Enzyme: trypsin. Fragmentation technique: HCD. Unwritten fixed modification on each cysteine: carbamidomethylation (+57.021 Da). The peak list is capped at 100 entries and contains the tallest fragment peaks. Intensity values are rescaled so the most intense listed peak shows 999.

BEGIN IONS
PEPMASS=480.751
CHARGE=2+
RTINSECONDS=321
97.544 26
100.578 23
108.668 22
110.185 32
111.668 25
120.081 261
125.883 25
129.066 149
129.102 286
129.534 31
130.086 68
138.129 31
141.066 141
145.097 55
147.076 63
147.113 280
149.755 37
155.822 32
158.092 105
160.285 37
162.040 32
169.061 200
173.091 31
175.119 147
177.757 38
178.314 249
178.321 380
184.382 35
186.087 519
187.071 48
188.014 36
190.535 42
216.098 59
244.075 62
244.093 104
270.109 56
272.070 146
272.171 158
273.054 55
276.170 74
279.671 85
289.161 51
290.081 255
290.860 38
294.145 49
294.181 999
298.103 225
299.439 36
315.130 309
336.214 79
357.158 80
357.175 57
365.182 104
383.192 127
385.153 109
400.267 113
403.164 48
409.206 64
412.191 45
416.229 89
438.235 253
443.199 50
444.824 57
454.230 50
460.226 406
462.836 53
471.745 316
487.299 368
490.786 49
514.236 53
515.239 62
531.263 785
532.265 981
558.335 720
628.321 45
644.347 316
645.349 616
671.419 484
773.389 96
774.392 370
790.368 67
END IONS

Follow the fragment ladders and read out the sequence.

The neutral mass is 959.487 Da for the 2+ precursor at m/z 480.751.

y ions, from the C-terminus, starting at water plus a proton (19.018):
y1 175.119: +156.101 = R
y2 272.171: +97.052 = P
y3 400.267: +128.096 = K
y4 487.299: +87.032 = S
y5 558.335: +71.036 = A
y6 671.419: +113.084 = L/I
Difference between MH+ and the last y ion: 289.08 = maybe C(+57.02) + E; order not shown

For the b series, read from the N-terminus and start from a proton (1.007):
b2 290.081: +289.074 = maybe C(+57.02) + E; order not shown
b3 403.164: +113.083 = L/I

Result: [289.074]LASKPR, incomplete where a mass is shown. Read L as L or I.

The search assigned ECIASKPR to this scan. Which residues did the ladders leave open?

289.074 Da is EC[Carbamidomethyl], whose residues add up to 289.073.
Calculated mass 959.486 Da; observed 959.487 Da.

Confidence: high
Fragment annotation:
- 158.092: y1-NH3
- 175.119: y1
- 272.070: b2-H2O
- 272.171: y2
- 279.671: y5++
- 290.081: b2
- 336.214: y6++
- 385.153: b3-H2O
- 400.267: y3
- 403.164: b3
- 416.229: y7++
- 471.745: p-H2O++
- 487.299: y4
- 558.335: y5
- 671.419: y6
Probably mixed in: ANELAGNNR, charge 2, m/z 479.74; its peaks: b2 186.087, y2 289.161, b3 315.130, y4 460.226, y5 531.263, y6 644.347, y7 773.389